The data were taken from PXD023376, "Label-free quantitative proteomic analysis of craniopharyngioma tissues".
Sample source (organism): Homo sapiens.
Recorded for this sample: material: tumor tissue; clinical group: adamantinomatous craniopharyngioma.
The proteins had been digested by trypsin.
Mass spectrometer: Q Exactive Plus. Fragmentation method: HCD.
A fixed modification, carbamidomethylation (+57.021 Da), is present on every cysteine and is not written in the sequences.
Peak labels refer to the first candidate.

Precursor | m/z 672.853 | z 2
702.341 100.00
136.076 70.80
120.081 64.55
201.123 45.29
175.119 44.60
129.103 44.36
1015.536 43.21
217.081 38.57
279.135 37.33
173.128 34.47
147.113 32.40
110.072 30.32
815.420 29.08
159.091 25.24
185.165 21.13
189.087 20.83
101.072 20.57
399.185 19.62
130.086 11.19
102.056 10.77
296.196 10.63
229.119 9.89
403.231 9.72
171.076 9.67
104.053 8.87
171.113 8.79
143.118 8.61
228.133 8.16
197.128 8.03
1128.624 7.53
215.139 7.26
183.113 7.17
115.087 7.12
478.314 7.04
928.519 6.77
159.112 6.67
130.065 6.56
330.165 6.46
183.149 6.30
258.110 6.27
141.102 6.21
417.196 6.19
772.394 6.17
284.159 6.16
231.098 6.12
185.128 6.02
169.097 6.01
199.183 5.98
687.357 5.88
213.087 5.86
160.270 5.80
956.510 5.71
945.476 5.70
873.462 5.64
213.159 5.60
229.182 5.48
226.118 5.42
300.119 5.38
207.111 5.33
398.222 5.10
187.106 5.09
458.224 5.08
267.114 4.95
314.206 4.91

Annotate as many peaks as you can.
[(175.119, "y1"), (403.231, "y3"), (702.341, "y6"), (815.420, "y7"), (928.519, "y8"), (1015.536, "y9"), (1128.624, "y10"), (217.081, "b2"), (330.165, "b3"), (417.196, "b4"), (399.185, "b4-18"), (189.087, "a2"), (296.196, "internal ISL-18"), (300.119, "internal PSD"), (314.206, "internal ISL"), (102.056, "imm. E")]

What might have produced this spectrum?
SEISLLPSDIDR
Est. probability: 99%

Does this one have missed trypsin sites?
None present.

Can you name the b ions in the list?
b2, b3 and b4.

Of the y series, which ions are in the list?
y1, y3, y6, y7, y8, y9 and y10.